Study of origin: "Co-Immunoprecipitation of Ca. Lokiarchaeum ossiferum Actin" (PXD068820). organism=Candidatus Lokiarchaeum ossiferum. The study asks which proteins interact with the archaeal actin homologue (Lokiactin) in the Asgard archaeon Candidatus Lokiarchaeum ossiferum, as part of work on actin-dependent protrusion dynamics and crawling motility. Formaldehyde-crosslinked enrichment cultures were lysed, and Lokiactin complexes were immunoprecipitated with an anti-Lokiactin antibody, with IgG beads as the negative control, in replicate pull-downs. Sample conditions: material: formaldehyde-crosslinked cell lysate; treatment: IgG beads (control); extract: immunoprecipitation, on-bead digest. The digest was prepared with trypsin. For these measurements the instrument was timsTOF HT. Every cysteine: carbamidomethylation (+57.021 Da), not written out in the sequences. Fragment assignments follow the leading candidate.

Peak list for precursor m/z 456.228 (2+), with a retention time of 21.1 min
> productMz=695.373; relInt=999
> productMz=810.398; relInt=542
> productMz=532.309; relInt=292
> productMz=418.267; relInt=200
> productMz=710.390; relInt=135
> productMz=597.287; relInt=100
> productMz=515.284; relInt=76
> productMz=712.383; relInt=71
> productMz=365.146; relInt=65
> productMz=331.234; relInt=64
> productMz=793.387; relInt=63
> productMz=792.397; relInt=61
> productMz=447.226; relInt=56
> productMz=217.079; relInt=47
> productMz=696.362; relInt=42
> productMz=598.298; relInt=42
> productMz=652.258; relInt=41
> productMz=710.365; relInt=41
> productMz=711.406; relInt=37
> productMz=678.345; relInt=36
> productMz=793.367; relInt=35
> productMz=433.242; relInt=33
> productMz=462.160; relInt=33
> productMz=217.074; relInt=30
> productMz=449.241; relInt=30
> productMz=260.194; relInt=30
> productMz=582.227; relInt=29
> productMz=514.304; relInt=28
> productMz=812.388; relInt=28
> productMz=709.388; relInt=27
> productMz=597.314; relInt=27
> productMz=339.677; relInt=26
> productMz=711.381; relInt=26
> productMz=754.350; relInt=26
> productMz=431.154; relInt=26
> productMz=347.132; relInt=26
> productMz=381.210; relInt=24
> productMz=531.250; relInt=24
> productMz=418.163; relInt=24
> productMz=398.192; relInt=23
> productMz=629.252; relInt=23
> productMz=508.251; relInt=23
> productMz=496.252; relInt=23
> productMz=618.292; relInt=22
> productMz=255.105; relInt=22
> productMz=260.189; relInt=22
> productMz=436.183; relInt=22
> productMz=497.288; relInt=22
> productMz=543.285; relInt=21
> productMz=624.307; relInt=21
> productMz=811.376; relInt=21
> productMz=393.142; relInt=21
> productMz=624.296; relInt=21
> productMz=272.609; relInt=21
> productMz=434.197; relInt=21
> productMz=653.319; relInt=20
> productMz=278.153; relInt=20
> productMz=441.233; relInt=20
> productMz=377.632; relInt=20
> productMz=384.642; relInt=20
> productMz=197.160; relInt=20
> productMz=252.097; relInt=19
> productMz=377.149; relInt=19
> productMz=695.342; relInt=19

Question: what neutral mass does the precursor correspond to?
Result 910.441 Da; calc: (m/z − 1.00728) × 2.

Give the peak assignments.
{"260.194": "y2", "331.234": "y3", "339.677": "y6-NH3(2+)", "365.146": "YNS internal", "393.142": "DYN internal", "418.267": "y4", "436.183": "YNSA internal", "447.226": "precursor-H2O(2+)", "514.304": "y5-H2O", "515.284": "y5-NH3", "532.309": "y5", "652.258": "b6", "678.345": "y6-NH3", "695.373": "y6", "793.367": "y7-NH3", "810.398": "y7"}

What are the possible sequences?
TDYNSALK
Reliability: almost certain
Competing matches: none in contention